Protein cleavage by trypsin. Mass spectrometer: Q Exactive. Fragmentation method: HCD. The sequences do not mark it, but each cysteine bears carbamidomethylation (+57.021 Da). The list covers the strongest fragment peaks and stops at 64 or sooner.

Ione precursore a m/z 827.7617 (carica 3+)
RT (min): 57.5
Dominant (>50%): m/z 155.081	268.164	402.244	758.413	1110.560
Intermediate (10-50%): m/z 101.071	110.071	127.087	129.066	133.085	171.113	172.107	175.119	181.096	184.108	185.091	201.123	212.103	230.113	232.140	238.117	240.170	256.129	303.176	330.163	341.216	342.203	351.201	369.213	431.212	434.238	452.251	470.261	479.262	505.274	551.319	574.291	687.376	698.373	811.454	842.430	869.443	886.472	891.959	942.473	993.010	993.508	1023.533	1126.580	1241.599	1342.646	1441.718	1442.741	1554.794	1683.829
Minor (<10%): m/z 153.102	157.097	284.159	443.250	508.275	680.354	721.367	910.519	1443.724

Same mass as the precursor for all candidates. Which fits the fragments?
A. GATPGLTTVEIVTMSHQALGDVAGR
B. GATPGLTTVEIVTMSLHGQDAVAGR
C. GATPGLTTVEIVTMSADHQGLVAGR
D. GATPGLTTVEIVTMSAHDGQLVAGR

Choice A (GATPGLTTVEIVTMSHQALGDVAGR).

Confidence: 0.99
Explained peaks: a2 101.07 | immonium H 110.07 | internal-PG-CO 127.09 | b2 129.07 | internal-PG 155.08 | internal-GL 171.11 | y1 175.12 | internal-TV 201.12 | b3-H2O 212.10 | b3 230.11 | y2 232.14 | internal-TPG-H2O 238.12 | internal-TPG 256.13 | internal-PGL 268.16 | y3 303.18 | internal-TVE 330.16 | internal-VEI 342.20 | internal-TPGL 369.21 | y4 402.24 | internal-TTVE 431.21 | internal-TVEI 443.25 | internal-PGLTT 470.26 | b6-H2O 479.26 | y6 574.29 | y7 687.38 | y14^2+ 721.37 | y8 758.41 | y16^2+ 842.43 | y9-NH3 869.44 | y9 886.47 | y17^2+ 891.96 | y18^2+ 942.47 | y19^2+ 993.01 | y19^2+ iso1 993.51 | y10 1023.53 | y11 1110.56 | y22^2+ 1126.58 | y12 1241.60 | y13 1342.65 | y14 1441.72 | y15 1554.79 | y16 1683.83